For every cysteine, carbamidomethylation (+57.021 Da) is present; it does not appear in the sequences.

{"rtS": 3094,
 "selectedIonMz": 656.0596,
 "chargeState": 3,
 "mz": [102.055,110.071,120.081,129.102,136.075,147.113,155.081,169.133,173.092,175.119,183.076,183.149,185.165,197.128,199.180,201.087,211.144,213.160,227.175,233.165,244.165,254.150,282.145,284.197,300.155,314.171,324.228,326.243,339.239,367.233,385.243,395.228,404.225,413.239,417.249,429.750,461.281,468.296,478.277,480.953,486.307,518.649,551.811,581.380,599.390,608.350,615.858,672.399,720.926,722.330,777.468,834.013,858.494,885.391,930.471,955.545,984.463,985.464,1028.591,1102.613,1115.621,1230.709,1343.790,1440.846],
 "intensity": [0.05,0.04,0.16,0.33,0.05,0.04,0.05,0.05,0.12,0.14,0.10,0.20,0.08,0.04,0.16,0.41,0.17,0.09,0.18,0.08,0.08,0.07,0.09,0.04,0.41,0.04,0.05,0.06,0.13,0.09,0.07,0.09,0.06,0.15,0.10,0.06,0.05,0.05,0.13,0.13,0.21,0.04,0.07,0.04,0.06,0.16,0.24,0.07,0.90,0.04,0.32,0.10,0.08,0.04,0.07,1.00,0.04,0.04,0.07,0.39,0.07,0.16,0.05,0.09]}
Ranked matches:
- EAVILPIKFPHLFTGKR: 0.99
PTMs: none; Elemental formula: C95H152N24O21; Precursor error: +0.3 ppm; Explained intensity: 80%; Backbone bonds with an ion: 12 of 16; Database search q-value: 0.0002; Observed mass: 1965.157 Da; Order taken from the database: E1-A2, H11-L12, T14-K16
Annotation:
102.06: a1
110.07: Imm-H
120.08: Imm-F
173.09: a2
175.12: y1
183.08: b2-H2O
183.15: int LP-CO
185.17: int VI-CO
199.18: int IL-CO
201.09: b2
211.14: int LP
213.16: int VI
227.18: int IL
282.15: b3-H2O
284.20: int AVI
300.16: b3
324.23: int ILP
326.24: int VIL
339.24: int PIK
385.24: a4
395.23: b4-H2O
413.24: b4
429.75: y7++
461.28: y4
478.28: y8++
486.31: int PIKF
551.81: y9++
608.35: y5
615.86: y10++
672.40: y11++
720.93: y12++
777.47: y13++
834.01: y14++
858.49: y7
955.55: y8
1102.61: y9
1230.71: y10
1343.79: y11
1440.85: y12

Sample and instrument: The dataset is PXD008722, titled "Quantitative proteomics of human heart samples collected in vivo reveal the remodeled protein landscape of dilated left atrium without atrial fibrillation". The sample material stems from Homo sapiens. Proteolysis: trypsin. The spectra come from Q Exactive, and fragmentation was by HCD.